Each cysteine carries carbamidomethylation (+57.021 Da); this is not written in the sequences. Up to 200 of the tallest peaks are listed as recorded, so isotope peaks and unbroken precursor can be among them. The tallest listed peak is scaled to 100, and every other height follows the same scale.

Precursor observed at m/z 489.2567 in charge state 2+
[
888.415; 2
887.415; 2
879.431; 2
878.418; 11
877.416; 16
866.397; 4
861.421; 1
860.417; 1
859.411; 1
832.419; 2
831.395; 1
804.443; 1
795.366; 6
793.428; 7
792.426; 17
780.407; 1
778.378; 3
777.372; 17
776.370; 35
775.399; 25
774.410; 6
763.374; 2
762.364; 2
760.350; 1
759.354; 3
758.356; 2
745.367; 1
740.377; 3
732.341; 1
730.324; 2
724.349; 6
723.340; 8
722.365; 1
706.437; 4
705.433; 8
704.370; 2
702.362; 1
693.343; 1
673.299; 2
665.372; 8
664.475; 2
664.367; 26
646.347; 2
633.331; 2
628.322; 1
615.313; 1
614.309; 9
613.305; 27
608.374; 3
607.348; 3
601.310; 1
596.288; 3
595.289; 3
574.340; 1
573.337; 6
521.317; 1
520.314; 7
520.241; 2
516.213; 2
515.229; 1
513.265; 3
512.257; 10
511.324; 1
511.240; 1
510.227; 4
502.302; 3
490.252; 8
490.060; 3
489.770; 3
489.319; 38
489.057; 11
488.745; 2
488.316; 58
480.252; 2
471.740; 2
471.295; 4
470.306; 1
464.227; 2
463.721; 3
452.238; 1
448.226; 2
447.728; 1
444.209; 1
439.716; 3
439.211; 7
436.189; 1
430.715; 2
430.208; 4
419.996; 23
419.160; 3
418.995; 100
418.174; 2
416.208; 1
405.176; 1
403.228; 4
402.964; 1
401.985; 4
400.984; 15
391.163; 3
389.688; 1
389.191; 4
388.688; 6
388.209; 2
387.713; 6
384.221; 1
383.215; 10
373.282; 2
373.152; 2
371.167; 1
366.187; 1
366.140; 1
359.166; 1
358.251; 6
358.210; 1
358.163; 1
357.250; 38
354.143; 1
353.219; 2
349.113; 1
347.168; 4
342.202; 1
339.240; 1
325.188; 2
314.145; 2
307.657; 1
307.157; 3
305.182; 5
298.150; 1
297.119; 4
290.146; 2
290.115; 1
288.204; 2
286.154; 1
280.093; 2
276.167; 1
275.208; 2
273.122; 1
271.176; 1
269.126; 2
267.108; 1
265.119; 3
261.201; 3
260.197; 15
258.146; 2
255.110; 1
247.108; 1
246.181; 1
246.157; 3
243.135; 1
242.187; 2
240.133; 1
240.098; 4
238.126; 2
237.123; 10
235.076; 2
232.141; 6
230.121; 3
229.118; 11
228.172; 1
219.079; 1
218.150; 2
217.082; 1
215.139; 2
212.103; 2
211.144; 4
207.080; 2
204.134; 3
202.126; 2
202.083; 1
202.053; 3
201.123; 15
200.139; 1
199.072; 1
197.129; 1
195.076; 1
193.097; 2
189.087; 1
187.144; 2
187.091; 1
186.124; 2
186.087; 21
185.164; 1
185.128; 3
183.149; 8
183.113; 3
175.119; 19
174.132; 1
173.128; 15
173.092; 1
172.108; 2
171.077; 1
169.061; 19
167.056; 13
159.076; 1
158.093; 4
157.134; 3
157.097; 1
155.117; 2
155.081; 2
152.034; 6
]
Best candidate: GQQGSYPIK
Assignment confidence: 99%
Close rivals: none in contention
Monoisotopic mass: 976.4978 Da
Precursor error: +1.1 ppm
Bonds covered: 7 of 8
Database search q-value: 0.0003
Measured neutral mass: 976.499 Da
Order not shown by the fragments: G1-Q2
Interpreted peaks: 357.250 [y3], 664.367 [y6], 775.399 [y7-NH3], 186.087 [b2], 169.061 [b2-NH3], 792.426 [y7], 260.197 [y2], 665.372 [y6 iso1], 520.314 [y4], 793.428 [y7 iso1], 774.410 [y7-H2O], 387.713 [y7-H2O 2+], 358.251 [y3 iso1], 297.119 [b3-NH3], 158.093 [a2], 261.201 [y2 iso1], 502.302 [y4-H2O], 607.348 [y5], 242.187 [y2-H2O], 480.252 [parent-H2O 2+], 314.145 [b3], 273.122 [internal-QGS], 255.110 [internal-QGS-H2O], 371.167 [b4], 452.238 [y8-NH3 2+], 187.091 [b2 iso1], 521.317 [y4 iso1], 405.176 [internal-GSYP], 286.154 [a3], 339.240 [y3-H2O], 831.395 [b8], 354.143 [b4-NH3]

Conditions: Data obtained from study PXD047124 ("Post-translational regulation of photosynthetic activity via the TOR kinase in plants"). The sample analysed here came from Nicotiana benthamiana. Conditions of this sample: material: leaf; treatment: biotin labelling; time: 2 h; extract: streptavidin enrichment of biotinylated proteins. The enzyme used for digestion was trypsin. Spectra were acquired by HCD fragmentation; the instrument was Q Exactive.